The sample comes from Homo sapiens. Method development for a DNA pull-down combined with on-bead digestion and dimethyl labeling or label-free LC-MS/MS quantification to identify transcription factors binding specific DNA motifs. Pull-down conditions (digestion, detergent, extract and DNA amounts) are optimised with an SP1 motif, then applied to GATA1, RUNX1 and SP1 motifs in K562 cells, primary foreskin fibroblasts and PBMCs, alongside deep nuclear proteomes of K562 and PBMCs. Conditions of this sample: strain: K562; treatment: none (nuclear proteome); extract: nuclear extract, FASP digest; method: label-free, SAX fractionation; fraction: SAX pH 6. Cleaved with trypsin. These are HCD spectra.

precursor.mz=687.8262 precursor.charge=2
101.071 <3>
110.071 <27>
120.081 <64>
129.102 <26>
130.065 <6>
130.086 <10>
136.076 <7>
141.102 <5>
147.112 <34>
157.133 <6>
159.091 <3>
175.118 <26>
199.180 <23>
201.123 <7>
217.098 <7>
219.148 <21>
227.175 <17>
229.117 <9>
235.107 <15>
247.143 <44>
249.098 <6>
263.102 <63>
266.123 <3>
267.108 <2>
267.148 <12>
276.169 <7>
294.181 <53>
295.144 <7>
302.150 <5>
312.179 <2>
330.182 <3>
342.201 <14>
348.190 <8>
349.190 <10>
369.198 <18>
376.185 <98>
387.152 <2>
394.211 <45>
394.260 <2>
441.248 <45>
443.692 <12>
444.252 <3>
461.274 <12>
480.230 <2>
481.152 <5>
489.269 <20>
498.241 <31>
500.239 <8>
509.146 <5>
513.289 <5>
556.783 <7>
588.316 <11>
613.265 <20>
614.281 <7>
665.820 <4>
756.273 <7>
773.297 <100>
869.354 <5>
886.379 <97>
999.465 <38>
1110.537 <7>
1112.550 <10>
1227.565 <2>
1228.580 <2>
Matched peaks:
175.118  y1 +R
312.179  y2 +H
369.198  y3 +G
498.241  y4 +E
613.265  y5 +D
773.297  y6 +C(cam)
387.152  y6++
886.379  y7 +I
443.692  y7++
999.465  y8 +L
500.239  y8++
1112.550  y9 +L
556.783  y9++
1227.565  y10 +D
263.102  b2 +FD
376.185  b3 +L
489.269  b4 +L
480.230  y4-H2O
756.273  y6-NH3
869.354  y7-NH3
235.107  a2
348.190  a3
461.274  a4
199.180  internal-LL-CO
201.123  internal-DL-CO
227.175  internal-LL
229.117  internal-DL
342.201  internal-DLL
110.071  immonium H
120.081  immonium F
Match: FDLLIC(cam)DEGHR
Reliability: 99%
PTMs: carbamidomethylation on C6 | Calculated mass: 1373.6398 Da | Precursor mass error: -1.4 ppm | Matched intensity: 65% | Bond coverage: 10 of 10 | Protein match: DNA repair and recombination protein RAD54B (RAD54B, Q9Y620) | Residues: 425-435 | Protein's organism: Homo sapiens | Precursor neutral mass: 1373.638 Da